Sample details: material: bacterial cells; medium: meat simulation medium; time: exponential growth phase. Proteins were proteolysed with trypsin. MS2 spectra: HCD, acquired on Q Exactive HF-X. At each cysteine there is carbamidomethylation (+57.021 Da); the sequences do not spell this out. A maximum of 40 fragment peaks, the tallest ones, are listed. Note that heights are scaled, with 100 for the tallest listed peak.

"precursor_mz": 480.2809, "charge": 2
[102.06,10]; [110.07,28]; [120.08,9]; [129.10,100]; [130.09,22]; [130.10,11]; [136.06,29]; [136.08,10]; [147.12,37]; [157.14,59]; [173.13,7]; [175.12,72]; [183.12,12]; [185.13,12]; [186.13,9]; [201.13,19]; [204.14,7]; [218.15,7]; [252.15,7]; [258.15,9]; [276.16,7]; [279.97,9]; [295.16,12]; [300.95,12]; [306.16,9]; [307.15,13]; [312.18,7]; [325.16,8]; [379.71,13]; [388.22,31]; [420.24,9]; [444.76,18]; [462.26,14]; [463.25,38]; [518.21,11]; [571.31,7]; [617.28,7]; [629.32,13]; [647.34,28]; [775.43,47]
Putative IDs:
* ALKEEIEK [98%]
Formula: C42H74N10O15 | Monoisotopic mass: 958.5335 Da | Precursor error: +14.3 ppm | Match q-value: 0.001 | Precursor neutral mass: 958.547 Da | Order not shown by the fragments: none
Assigned peaks:
102.06 imm(E)
129.10 y1-H2O
130.09 y1-NH3
147.12 y1
157.14 a2
185.13 b2
258.15 y2-H2O
276.16 y2
379.71 y6-NH3(2+)
388.22 y6(2+)
444.76 y7(2+)
571.31 b5
629.32 y5-H2O
647.34 y5
775.43 y6